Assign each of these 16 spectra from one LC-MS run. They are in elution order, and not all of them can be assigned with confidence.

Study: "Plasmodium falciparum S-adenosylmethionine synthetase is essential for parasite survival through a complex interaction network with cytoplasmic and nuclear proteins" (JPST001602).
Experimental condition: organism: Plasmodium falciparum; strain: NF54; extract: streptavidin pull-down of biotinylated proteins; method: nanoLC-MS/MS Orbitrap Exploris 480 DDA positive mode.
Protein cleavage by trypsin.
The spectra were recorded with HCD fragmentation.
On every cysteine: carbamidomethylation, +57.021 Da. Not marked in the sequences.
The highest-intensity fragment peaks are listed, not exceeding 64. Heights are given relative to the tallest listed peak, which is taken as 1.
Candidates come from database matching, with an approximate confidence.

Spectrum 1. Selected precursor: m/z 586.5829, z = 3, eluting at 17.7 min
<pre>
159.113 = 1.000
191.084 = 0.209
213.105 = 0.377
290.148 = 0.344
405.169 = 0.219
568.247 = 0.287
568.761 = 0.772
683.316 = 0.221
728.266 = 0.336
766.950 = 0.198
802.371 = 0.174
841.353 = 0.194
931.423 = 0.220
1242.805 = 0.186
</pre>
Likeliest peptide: SVDQKEDDLCYDDR - probable, 90%
Stretches of unproven order: S1-D7, D13-R14
What each peak is: 159.113 a2 | 290.148 y2 | 405.169 y3 | 568.247 y4 | 728.266 y5 | 802.371 b7 | 841.353 y6

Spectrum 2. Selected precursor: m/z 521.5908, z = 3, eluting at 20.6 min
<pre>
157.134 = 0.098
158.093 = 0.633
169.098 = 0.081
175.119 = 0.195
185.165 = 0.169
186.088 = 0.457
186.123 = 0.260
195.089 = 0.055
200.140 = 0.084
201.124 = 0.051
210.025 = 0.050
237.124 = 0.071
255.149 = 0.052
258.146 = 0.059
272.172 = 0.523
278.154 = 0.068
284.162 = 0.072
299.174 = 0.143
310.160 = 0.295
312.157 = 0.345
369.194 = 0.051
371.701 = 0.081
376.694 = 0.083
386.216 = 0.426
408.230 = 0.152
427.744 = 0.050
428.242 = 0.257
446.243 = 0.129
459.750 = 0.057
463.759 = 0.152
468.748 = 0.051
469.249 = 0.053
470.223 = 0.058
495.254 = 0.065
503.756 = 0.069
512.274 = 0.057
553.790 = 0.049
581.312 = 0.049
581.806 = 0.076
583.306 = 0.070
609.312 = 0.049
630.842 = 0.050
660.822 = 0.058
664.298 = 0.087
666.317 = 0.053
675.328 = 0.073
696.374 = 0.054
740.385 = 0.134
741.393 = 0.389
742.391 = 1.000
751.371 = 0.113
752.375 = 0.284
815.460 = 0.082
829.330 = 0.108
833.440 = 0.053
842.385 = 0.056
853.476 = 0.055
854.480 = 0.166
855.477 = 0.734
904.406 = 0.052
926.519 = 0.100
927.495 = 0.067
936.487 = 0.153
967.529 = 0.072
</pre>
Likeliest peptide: NVDQCIHIHPAMK - probable, 90%
Stretches of unproven order: N1-V2, D3-Q4, C5-I6, P10-A11, M12-K13
What each peak is: 186.123 a2 | 278.154 y2 | 446.243 y4 | 553.790 y9^2 | 583.306 y5 | 666.317 y11-H2O^2 | 675.328 y11^2 | 696.374 y6 | 833.440 y7

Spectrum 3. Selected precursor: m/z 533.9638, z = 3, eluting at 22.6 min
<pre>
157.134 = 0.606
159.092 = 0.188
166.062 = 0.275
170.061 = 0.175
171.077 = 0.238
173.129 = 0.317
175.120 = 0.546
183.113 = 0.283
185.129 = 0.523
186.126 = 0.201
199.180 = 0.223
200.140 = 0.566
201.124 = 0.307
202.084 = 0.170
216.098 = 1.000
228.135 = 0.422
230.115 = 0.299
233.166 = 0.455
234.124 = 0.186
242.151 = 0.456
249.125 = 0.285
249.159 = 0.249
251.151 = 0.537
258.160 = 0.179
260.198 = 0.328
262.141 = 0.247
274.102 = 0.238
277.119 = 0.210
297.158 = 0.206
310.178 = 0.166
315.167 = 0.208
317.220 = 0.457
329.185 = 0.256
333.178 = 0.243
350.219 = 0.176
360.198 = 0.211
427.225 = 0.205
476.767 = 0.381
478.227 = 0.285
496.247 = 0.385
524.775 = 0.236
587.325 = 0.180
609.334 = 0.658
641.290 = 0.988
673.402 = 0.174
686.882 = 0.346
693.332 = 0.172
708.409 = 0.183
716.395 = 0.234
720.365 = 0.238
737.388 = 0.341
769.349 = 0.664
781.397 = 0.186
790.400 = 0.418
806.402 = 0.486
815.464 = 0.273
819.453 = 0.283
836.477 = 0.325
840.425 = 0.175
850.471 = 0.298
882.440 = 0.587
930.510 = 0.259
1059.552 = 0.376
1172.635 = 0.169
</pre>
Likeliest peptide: INSLLEEQNGLNKK - probable, 90%
Stretches of unproven order: I1-N2, E7-Q8, N9-K14
What each peak is: 200.140 a2 | 228.135 b2 | 297.158 b3-H2O | 315.167 b3 | 673.402 y6 | 686.882 y12^2 | 930.510 y8 | 1059.552 y9 | 1172.635 y10

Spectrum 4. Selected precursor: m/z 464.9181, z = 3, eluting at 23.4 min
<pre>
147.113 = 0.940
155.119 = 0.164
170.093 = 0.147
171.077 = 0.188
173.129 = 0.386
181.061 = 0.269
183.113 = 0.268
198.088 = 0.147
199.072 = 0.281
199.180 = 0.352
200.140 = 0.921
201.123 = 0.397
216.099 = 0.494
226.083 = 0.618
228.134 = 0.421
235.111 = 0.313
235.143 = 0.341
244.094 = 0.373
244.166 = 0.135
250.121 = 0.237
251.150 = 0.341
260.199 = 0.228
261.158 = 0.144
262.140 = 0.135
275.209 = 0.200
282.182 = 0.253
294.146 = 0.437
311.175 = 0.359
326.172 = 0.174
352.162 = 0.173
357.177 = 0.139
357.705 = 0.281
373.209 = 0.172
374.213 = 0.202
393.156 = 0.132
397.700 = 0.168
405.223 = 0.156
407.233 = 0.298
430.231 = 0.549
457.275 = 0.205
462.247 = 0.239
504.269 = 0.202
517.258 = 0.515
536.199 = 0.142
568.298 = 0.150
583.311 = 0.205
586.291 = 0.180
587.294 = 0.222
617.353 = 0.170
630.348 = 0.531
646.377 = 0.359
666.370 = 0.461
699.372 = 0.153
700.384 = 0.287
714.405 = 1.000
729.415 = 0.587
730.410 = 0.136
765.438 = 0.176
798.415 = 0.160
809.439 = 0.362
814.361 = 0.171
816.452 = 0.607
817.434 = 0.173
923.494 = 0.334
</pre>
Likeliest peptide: ENIINYEEIKK - secure, 99%
Stretches of unproven order: E1-N2, E7-I9
What each peak is: 147.113 y1 | 216.099 a2 | 226.083 b2-H2O | 244.094 b2 | 275.209 y2 | 357.177 b3 | 405.223 y6^2 | 462.247 y7^2 | 536.199 internal-NYEE | 646.377 y5 | 809.439 y6 | 923.494 y7

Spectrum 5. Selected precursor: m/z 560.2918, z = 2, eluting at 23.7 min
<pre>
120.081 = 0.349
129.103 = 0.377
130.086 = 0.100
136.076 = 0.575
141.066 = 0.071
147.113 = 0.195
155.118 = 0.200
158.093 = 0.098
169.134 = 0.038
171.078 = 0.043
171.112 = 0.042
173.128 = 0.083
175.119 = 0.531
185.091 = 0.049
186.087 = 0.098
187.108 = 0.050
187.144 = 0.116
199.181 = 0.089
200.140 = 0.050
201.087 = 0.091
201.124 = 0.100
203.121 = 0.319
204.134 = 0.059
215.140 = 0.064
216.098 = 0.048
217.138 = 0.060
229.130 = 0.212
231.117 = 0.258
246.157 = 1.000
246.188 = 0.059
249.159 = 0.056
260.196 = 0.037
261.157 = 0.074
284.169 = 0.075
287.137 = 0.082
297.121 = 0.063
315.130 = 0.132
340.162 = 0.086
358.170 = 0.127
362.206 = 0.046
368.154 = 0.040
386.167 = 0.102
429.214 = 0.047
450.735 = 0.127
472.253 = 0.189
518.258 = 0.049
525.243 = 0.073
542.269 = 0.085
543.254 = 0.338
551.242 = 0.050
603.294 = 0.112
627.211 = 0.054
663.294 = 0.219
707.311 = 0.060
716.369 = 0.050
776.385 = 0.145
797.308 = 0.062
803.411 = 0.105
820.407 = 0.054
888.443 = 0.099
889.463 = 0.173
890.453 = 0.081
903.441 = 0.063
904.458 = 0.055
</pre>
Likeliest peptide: VMIIGEDTNK - secure, 99%
Stretches of unproven order: V1-M2, G5-D7
What each peak is: 129.103 y1-H2O | 130.086 y1-NH3 | 147.113 y1 | 203.121 a2 | 231.117 b2 | 261.157 y2 | 362.206 y3 | 663.294 y6 | 776.385 y7 | 889.463 y8

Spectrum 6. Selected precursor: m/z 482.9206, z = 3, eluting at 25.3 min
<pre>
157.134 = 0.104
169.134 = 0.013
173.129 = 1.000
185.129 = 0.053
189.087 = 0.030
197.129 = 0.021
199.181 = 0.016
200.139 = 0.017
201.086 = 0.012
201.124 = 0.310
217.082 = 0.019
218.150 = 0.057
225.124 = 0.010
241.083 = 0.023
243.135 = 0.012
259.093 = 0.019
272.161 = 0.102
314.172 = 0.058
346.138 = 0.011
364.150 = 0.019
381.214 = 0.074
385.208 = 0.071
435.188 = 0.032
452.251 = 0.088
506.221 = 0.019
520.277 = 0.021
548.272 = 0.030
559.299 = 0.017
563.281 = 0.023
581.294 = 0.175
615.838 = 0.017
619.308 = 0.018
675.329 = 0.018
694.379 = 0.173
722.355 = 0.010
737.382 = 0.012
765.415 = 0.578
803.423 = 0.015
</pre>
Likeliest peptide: SELSNLKEEIER - probable, 90%
Stretches of unproven order: S1-E2, S4-L6, E8-R12
What each peak is: 189.087 a2 | 217.082 b2 | 559.299 y9^2 | 615.838 y10^2 | 675.329 y5 | 803.423 y6

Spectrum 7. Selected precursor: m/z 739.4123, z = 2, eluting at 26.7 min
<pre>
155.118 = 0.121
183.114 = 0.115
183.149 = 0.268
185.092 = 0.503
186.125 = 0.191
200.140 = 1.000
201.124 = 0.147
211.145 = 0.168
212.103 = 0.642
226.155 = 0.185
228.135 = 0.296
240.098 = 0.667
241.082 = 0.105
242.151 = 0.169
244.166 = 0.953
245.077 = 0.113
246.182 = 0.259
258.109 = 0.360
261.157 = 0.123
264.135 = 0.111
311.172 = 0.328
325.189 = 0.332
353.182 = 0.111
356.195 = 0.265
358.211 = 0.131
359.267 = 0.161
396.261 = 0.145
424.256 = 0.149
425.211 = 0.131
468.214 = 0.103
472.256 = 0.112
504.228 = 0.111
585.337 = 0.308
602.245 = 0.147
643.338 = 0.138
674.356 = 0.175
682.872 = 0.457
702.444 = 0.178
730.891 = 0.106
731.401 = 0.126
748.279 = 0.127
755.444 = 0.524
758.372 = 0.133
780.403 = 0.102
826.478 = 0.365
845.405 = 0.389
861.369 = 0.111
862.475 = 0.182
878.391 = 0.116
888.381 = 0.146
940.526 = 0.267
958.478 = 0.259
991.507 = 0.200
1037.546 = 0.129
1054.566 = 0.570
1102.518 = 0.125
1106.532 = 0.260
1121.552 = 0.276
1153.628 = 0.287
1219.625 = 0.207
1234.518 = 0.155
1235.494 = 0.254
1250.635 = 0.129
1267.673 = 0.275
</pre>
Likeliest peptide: LPNVNNAGILNNPK - secure, 99%
Stretches of unproven order: P13-K14
What each peak is: 183.149 a2 | 211.145 b2 | 226.155 y2-H2O | 242.151 internal-AGI | 244.166 y2 | 311.172 internal-PNV | 325.189 b3 | 356.195 internal-NAGI | 358.211 y3 | 396.261 a4 | 424.256 b4 | 472.256 y4 | 585.337 y5 | 674.356 y13-NH3^2 | 682.872 y13^2 | 730.891 precursor-NH3^2 | 755.444 y7 | 780.403 b8 | 826.478 y8 | 940.526 y9 | 1037.546 y10-NH3 | 1054.566 y10 | 1153.628 y11 | 1250.635 y12-NH3 | 1267.673 y12

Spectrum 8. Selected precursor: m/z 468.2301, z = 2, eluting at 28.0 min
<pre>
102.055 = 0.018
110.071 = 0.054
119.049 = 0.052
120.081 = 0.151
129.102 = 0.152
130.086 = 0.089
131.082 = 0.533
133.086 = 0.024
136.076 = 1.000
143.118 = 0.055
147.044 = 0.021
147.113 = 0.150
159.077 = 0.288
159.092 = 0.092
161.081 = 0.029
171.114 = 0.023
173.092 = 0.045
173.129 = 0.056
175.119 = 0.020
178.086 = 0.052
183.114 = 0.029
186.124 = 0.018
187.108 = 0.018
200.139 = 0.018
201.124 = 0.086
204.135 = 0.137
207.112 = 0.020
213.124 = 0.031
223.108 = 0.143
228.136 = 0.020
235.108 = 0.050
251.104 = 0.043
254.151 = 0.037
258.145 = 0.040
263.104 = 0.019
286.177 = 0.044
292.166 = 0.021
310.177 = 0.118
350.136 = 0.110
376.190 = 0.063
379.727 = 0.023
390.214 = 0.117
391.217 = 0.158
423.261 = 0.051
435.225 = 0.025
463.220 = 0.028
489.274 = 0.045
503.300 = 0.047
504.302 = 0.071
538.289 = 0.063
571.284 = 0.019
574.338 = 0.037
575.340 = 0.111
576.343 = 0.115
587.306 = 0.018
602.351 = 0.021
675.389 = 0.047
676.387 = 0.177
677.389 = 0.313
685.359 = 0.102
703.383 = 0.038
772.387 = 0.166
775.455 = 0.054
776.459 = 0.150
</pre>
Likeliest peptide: YSFDLYK - secure, 99%
Stretches of unproven order: none
What each peak is: 120.081 Imm-F | 129.102 y1-H2O | 130.086 y1-NH3 | 136.076 Imm-Y | 147.113 y1 | 223.108 a2 | 251.104 b2 | 292.166 y2-H2O | 310.177 y2 | 350.136 internal-SFD | 376.190 internal-FDL | 423.261 y3 | 463.220 internal-SFDL | 538.289 y4 | 685.359 y5 | 772.387 y6

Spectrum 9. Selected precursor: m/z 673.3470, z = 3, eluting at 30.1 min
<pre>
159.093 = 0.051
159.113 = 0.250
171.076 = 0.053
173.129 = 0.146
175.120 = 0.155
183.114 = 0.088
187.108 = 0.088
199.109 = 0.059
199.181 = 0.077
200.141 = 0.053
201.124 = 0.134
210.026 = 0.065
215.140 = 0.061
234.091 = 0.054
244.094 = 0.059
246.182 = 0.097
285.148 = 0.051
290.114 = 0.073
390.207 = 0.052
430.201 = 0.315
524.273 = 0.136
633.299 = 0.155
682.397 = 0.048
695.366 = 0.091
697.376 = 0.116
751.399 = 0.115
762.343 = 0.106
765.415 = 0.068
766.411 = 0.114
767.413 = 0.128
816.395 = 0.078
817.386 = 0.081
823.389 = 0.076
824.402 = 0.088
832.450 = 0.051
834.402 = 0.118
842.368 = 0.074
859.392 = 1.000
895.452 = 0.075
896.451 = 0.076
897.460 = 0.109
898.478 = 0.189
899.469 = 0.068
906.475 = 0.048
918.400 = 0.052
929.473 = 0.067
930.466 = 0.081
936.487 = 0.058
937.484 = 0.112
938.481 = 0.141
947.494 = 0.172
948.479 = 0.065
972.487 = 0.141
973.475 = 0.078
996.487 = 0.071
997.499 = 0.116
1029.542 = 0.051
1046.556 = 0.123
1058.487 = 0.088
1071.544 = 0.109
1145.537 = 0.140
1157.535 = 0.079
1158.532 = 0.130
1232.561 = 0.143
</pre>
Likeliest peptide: DKFLENSIVLPENETNR - secure, 99%
Stretches of unproven order: D1-S7, N13-E14, T15-N16
What each peak is: 175.120 y1 | 390.207 y3 | 430.201 y7^2 | 633.299 y5 | 762.343 y6 | 816.395 b7-H2O | 817.386 b7-NH3 | 834.402 b7 | 842.368 y7-NH3 | 859.392 y7 | 929.473 b8-H2O | 930.466 b8-NH3 | 947.494 b8 | 972.487 y8 | 1029.542 b9-NH3 | 1046.556 b9 | 1071.544 y9

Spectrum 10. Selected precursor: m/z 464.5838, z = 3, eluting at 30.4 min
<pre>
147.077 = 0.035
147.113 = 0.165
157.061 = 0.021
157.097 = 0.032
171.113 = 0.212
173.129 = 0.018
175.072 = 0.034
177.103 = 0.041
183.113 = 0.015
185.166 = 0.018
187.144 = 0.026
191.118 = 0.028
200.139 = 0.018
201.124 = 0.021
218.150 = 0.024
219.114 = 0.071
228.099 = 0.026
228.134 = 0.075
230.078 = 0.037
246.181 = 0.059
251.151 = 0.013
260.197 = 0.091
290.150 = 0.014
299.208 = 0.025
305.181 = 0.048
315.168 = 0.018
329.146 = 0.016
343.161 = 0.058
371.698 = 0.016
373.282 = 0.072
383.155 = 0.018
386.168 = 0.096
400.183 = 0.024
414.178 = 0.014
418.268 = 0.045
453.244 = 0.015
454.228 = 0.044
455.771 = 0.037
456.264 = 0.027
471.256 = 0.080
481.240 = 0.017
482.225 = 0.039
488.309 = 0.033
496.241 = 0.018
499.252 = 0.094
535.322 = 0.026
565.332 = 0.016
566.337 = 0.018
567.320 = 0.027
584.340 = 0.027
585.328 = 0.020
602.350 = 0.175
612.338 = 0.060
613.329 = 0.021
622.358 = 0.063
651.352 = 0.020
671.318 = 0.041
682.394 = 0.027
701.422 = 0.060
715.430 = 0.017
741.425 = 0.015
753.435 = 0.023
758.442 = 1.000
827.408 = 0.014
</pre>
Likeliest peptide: FEHSLGVGFLSAK - probable, 90%
Stretches of unproven order: F1-H3, S4-G6
What each peak is: 147.113 y1 | 200.139 y2-H2O | 201.124 y2-NH3 | 218.150 y2 | 305.181 y3 | 414.178 b3 | 418.268 y4 | 565.332 y5 | 622.358 y6 | 671.318 b6 | 827.408 b8
Another precursor seems to contribute: GIGVNDLLK (2+), giving 171.113 b2 | 228.134 b3 | 260.197 y2 | 373.282 y3 | 488.309 y4 | 602.350 y5 | 701.422 y6 | 758.442 y7

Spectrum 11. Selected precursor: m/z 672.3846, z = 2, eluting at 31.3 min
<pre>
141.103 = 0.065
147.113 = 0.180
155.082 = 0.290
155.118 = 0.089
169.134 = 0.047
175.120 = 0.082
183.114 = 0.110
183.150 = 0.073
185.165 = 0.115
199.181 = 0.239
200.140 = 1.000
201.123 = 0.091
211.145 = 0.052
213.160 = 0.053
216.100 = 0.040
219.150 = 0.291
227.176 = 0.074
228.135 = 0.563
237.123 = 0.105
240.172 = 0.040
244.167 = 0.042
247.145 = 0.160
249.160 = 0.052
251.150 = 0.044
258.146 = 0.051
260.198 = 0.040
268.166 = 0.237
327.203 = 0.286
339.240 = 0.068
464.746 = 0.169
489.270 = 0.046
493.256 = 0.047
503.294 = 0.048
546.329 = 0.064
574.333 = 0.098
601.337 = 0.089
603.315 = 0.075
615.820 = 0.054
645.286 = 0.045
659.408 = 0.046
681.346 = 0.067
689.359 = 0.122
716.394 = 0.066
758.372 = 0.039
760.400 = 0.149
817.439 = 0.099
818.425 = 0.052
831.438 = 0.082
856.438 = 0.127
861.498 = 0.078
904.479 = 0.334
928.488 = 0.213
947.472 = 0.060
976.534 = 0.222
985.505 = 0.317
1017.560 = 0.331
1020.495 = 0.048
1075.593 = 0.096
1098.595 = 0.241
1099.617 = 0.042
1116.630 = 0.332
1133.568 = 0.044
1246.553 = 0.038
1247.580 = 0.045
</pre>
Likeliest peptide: NIVLSTLNNDIK - secure, 99%
Stretches of unproven order: N1-I2, N9-D10
What each peak is: 147.113 y1 | 183.114 internal-LS-H2O | 185.165 internal-IV-CO | 200.140 a2 | 201.123 internal-LS | 213.160 internal-IV | 228.135 b2 | 260.198 y2 | 327.203 b3 | 489.270 y4 | 603.315 y5 | 716.394 y6 | 817.439 y7 | 904.479 y8 | 1017.560 y9 | 1099.617 y10-NH3 | 1116.630 y10

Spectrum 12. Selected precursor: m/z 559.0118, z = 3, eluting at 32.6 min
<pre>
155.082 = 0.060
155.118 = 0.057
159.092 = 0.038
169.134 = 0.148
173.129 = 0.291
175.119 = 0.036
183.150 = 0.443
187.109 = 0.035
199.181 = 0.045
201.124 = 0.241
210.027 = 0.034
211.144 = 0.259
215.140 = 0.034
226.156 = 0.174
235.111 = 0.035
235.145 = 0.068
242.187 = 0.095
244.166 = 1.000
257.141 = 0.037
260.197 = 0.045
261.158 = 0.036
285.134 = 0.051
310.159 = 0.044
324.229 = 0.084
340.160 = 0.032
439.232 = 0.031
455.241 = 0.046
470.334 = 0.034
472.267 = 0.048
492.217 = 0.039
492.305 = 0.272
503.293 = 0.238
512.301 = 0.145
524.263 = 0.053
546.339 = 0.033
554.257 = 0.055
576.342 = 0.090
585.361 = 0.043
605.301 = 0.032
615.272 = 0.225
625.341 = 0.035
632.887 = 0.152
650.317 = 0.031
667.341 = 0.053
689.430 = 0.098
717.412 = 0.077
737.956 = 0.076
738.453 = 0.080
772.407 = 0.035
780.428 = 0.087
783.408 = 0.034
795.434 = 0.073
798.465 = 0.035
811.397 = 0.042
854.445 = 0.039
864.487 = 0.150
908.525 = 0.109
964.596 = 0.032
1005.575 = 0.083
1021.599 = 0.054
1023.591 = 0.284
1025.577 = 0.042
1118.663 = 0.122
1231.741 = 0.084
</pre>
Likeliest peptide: LSPIIKPQNVDLIPK - secure, 99%
Stretches of unproven order: L1-S2, P7-Q8, N9-V10, P14-K15
What each peak is: 173.129 a2 | 183.150 internal-PI-CO | 201.124 b2 | 211.144 internal-PI | 226.156 y2-H2O | 242.187 internal-IK | 244.166 y2 | 324.229 internal-PII | 340.160 internal-PQN | 439.232 internal-PQNV | 470.334 y4 | 492.305 y13^3 | 503.293 y9-H2O^2 | 512.301 y9^2 | 554.257 internal-PQNVD | 576.342 y10^2 | 585.361 y5 | 632.887 y11^2 | 667.341 internal-PQNVDL | 689.430 y12^2 | 737.956 y13^2 | 738.453 y13^2 13C | 798.465 y7 | 908.525 y8-H2O | 1005.575 y9-H2O | 1023.591 y9

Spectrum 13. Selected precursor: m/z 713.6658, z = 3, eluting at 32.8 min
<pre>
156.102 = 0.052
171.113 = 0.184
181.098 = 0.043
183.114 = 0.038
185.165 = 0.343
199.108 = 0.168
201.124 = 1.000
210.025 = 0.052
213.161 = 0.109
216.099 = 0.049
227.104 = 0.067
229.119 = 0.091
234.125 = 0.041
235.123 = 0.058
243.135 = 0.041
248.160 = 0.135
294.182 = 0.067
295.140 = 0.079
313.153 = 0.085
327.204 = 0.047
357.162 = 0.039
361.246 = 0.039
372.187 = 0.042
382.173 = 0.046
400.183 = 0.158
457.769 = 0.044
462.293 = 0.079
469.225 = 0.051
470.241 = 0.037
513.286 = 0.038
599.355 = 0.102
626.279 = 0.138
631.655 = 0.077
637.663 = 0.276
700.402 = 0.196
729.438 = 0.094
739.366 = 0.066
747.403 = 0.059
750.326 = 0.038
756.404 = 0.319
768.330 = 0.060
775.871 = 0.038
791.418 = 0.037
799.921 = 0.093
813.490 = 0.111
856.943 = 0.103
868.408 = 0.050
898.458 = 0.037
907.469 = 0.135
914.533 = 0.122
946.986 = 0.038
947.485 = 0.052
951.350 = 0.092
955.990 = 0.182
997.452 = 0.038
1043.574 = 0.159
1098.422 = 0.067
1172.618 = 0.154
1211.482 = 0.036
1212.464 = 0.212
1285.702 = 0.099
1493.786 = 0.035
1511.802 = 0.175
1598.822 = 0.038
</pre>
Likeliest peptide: HPSFPSDMSTCYPQMILK - uncertain, 60%
What each peak is: 235.123 b2 | 469.225 b4 | 729.438 y6 | 750.326 b7-H2O | 768.330 b7
Another precursor seems to contribute: DIPTNSPELEETLTHTITK (3+), giving 229.119 b2 | 248.160 y2 | 361.246 y3 | 462.293 y4 | 599.355 y5 | 700.402 y6 | 914.533 y8 | 1043.574 y9 | 1172.618 y10 | 1285.702 y11 | 1511.802 y13 | 1598.822 y14

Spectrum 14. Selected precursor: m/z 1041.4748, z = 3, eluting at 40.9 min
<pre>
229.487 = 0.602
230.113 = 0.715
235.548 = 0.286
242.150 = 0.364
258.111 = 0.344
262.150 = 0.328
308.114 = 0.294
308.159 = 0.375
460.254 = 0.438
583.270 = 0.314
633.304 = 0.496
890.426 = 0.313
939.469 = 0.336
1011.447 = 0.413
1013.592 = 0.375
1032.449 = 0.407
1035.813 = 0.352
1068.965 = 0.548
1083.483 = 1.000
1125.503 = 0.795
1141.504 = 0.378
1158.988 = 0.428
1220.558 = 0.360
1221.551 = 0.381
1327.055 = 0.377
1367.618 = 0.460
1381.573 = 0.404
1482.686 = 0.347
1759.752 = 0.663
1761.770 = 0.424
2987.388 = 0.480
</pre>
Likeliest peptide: QTIQECIIDYVDYNFHSQMYNSPTR - probable, 90%
Stretches of unproven order: Q1-T2, I3-I7, Y10-V11, D12-N14, S17-N21, S22-R25
What each peak is: 230.113 b2 | 242.150 internal-IQ | 258.111 internal-QE | 460.254 y4 | 583.270 b5-NH3 | 1011.447 y16^2 | 1035.813 precursor-NH3^3 | 1068.965 y17^2 | 1083.483 y9 | 1125.503 y18^2 | 1220.558 y10 | 1367.618 y11 | 1759.752 y14

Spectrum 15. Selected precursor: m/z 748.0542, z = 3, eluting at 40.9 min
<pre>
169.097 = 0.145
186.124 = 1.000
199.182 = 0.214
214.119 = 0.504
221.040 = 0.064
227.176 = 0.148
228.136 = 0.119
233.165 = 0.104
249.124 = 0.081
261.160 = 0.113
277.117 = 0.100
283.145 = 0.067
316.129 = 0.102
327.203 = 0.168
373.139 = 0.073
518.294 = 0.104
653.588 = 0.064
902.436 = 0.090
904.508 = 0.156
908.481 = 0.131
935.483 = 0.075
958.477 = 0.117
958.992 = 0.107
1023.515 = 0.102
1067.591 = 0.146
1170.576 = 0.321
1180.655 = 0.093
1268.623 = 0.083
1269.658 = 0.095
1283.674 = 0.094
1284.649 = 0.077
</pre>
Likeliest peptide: NVILFEENIFDNYLENKK - probable, 90%
Stretches of unproven order: N1-V2, L4-N8, N12-L14, E15-K18
What each peak is: 186.124 a2 | 199.182 internal-IL-CO | 214.119 b2 | 227.176 internal-IL | 228.136 internal-NI | 233.165 internal-LF-CO | 249.124 internal-FE-CO | 261.160 internal-LF | 277.117 internal-FE | 327.203 b3 | 518.294 y4 | 908.481 y7 | 958.477 y15^2 | 1023.515 y8 | 1170.576 y9 | 1283.674 y10

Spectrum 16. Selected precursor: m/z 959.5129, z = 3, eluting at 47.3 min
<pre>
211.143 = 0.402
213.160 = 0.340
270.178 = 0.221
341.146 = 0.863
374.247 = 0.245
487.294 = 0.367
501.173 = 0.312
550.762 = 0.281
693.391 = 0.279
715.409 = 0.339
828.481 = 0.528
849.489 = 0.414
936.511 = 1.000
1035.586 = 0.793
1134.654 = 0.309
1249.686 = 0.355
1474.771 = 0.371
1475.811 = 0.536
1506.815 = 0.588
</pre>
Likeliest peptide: LVEPIYLVDISCPQDVVSGVYGVLNK - probable, 90%
Stretches of unproven order: L1-V2, E3-Y6, V8-C12, P13-Q14, G19-V20, Y21-V23, L24-K26
What each peak is: 211.143 internal-PI | 213.160 b2 | 341.146 internal-PQD | 374.247 y3 | 487.294 internal-PIYL | 693.391 y6 | 715.409 b6 | 828.481 b7 | 849.489 y8 | 936.511 y9 | 1035.586 y10 | 1134.654 y11 | 1249.686 y12 | 1474.771 y14